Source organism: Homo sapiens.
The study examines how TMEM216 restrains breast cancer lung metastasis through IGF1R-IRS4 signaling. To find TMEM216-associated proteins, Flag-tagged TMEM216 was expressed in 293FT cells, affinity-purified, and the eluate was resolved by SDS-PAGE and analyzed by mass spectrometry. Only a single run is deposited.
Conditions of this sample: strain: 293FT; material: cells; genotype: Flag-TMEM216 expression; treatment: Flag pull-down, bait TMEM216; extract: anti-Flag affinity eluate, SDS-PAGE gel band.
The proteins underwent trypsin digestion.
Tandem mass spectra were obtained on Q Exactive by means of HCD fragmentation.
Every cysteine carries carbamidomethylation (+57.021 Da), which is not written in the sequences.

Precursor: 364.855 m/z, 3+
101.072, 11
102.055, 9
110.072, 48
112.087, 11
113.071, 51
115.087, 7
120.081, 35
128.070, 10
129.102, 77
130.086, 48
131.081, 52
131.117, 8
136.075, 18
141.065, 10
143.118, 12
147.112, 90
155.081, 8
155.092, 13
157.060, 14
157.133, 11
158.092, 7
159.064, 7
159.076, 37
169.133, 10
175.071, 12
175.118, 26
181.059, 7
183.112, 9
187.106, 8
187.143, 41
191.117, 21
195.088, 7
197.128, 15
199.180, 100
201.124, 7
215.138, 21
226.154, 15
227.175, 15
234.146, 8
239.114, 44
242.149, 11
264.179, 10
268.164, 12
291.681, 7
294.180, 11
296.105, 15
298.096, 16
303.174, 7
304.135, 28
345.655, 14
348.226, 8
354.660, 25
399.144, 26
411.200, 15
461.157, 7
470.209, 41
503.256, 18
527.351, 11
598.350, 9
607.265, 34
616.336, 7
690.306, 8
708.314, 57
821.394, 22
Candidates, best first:
1. GTLITHCYK (confident, 99%)
Modifications: only the fixed ones
Calculated monoisotopic mass: 1091.5434 Da
Backbone bonds with an ion: 6 of 8
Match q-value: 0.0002
From protein: HEAT repeat-containing protein 1 (HEATR1, Q9H583)
Location: 176-184
Taxon: Homo sapiens
Peak identities: 110.072 [immonium H], 129.102 [y1-H2O], 130.086 [y1-NH3], 131.081 [a2], 136.075 [immonium Y], 141.065 [b2-H2O], 147.112 [y1], 159.076 [b2], 187.143 [internal TL-CO], 197.128 [internal TL-H2O], 199.180 [internal LI-CO], 215.138 [internal TL], 227.175 [internal LI], 239.114 [internal TH], 298.096 [internal HC], 303.174 [b6-H2O^2], 304.135 [y4^2], 345.655 [y5-H2O^2], 354.660 [y5^2], 399.144 [internal THC], 411.200 [y6^2], 461.157 [internal HCY], 470.209 [y3], 607.265 [y4], 690.306 [y5-H2O], 708.314 [y5], 821.394 [y6]